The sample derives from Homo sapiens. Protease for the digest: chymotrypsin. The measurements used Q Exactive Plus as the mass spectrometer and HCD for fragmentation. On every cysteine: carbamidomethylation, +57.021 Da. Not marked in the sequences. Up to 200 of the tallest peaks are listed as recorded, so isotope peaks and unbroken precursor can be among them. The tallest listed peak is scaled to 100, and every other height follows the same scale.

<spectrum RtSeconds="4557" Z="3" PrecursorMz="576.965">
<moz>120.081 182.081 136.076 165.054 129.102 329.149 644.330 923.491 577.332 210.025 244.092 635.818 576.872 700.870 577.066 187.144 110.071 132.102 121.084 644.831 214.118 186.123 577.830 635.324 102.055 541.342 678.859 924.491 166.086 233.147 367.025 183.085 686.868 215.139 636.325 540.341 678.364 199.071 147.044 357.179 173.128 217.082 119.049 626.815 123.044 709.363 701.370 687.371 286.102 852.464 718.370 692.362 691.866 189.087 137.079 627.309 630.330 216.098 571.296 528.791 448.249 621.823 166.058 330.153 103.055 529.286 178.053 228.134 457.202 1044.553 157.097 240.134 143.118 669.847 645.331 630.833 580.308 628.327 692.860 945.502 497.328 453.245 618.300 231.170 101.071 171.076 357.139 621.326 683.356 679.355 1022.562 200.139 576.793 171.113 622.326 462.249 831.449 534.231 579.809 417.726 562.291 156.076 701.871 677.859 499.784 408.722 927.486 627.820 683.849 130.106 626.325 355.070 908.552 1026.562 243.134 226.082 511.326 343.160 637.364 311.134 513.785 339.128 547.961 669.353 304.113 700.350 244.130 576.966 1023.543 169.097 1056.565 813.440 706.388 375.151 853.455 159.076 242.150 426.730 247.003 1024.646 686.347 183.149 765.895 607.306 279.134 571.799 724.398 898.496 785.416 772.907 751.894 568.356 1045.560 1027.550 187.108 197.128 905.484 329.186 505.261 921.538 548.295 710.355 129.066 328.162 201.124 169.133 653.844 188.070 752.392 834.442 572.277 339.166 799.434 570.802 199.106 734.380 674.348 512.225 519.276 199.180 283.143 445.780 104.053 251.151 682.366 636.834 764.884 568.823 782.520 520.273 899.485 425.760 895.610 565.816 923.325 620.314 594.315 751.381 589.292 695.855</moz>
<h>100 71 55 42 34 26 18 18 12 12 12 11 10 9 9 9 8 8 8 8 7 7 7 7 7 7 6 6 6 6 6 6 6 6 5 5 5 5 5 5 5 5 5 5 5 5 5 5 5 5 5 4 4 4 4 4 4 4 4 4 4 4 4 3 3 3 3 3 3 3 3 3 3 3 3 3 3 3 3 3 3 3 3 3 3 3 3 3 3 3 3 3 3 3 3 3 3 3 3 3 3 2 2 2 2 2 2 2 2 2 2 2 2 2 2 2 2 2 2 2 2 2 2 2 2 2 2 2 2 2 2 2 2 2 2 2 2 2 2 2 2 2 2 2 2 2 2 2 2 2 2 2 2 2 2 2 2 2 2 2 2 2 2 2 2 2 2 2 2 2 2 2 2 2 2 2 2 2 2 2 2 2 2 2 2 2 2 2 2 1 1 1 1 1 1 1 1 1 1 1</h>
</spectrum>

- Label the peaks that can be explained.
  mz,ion
120.081,imm. F
182.081,y1
136.076,imm. Y
329.149,y2
644.330,b12 2+
244.092,int(NE)
635.818,b12-NH3 2+
700.870,b13 2+
121.084,imm. F iso1
644.831,b12 2+ iso1
214.118,int(NV)
186.123,int(NV-CO)
635.324,b12-H2O 2+
102.055,a1
183.085,y1 iso1
636.325,b12-NH3 2+ iso1
199.071,b2-H2O
357.179,int(NEI)
217.082,b2
701.370,b13 2+ iso1
286.102,b3-H2O
718.370,b7
692.362,b13-NH3 2+
691.866,b13-H2O 2+
189.087,a2
137.079,imm. Y iso1
216.098,int(NE-CO)
571.296,precursor-NH3 3+
330.153,y2 iso1
228.134,int(IN)
457.202,int(NVNE)
645.331,b12 2+ iso2
580.308,b11 2+ iso1
692.860,b13-NH3 2+ iso1
945.502,b9
357.139,b4-H2O
200.139,int(AK)
831.449,b8
579.809,b11 2+
701.871,b13 2+ iso2
927.486,b9-H2O
1026.562,b10-H2O
243.134,int(EI)
226.082,int(NE-H2O)
343.160,int(VNE)
513.785,b10-H2O 2+
669.353,y11-NH3 2+
304.113,b3
576.966,precursor 3+
813.440,b8-H2O
375.151,b4
159.076,int(SA)
765.895,b14-NH3 2+
1027.550,b10-NH3
328.162,int(NVN)
339.166,int(NEI-H2O)
570.802,b11-H2O 2+

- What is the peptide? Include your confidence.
  1. ESSAKSKINVNEIFY: 0.99
Further peaks fit a co-eluting peptide: TLTAHLSQAVL (2+, m/z 577.33): y1 132.102, b2 215.139, y2 231.170, b6 637.364, b7 724.398, b9 923.491, b10 1022.562